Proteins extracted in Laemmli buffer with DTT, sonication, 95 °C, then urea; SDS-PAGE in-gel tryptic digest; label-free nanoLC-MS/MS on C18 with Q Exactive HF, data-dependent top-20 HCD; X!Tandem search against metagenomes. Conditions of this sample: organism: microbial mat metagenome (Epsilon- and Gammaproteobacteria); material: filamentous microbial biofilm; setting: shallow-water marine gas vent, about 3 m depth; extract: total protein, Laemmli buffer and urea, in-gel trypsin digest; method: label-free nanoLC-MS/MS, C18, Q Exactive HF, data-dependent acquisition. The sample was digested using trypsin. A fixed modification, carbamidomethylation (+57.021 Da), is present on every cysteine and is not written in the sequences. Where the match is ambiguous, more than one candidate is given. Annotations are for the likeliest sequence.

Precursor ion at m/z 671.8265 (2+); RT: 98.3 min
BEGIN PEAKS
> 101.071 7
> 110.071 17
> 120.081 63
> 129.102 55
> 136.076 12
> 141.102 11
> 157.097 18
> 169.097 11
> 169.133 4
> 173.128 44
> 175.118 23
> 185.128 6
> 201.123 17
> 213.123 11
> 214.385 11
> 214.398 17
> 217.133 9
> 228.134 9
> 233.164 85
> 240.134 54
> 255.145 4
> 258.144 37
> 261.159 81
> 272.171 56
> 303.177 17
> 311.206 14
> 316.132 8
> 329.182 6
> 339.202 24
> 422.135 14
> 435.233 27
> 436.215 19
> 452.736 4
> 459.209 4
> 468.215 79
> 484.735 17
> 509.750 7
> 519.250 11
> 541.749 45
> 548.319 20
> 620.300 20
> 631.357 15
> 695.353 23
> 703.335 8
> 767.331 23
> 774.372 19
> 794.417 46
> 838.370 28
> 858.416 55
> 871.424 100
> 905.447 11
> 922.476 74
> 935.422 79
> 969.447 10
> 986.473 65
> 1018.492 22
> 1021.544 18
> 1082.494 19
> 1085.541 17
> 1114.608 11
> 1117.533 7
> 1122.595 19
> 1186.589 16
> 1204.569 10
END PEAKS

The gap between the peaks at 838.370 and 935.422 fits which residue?
Difference 97.052, in line with proline (P) (residue mass 97.053).

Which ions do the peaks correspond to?
| m/z | ion |
|---|---|
| 175.12 | y1 |
| 303.18 | y2 |
| 519.25 | y4 |
| 620.30 | y5 |
| 767.33 | y6 |
| 838.37 | y7 |
| 935.42 | y8 |
| 468.22 | y8++ |
| 1082.49 | y9 |
| 541.75 | y9++ |
| 261.16 | b2 |
| 703.34 | y6-CH4SO |
| 774.37 | y7-CH4SO |
| 871.42 | y8-CH4SO |
| 436.22 | y8-CH4SO++ |
| 459.21 | y8-H2O++ |
| 1018.49 | y9-CH4SO |
| 509.75 | y9-CH4SO++ |
| 233.16 | a2 |
| 316.13 | internal PAM[+15.9949] |
| 101.07 | Q immonium |
| 120.08 | F immonium |

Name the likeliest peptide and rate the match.
LFFPAM[+15.9949]TSEQR (very high)